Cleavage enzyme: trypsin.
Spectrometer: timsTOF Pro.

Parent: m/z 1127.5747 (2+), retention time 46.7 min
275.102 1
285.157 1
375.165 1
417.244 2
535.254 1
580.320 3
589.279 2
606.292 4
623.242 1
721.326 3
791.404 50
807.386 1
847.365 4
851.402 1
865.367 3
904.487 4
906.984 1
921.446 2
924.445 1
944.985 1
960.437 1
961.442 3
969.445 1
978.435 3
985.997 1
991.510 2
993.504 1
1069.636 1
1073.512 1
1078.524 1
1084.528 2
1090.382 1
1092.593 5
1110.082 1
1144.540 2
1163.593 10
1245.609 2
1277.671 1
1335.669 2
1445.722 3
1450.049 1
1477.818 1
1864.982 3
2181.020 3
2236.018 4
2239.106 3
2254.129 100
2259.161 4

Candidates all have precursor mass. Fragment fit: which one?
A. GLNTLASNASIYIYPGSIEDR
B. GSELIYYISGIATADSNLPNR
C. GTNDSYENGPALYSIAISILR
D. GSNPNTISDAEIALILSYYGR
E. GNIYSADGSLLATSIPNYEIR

Answer: E, GNIYSADGSLLATSIPNYEIR. Count of matched b and y ions: 1 for A, 0 for B, 1 for C, 0 for D and 12 for E.

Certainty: confident
Peak labels: b3 = 285.157, int(PNY) = 375.165, y3 = 417.244, b5 = 535.254, y4 = 580.320, b6 = 606.292, b7 = 721.326, y6 = 791.404, b9-H2O = 847.365, b9 = 865.367, y7 = 904.487, b10-H2O = 960.437, b10-NH3 = 961.442, b10 = 978.435, y8 = 991.510, b11-H2O = 1073.512, y10 = 1163.593, b13-H2O = 1245.609, b15-H2O = 1445.722, p = 2254.129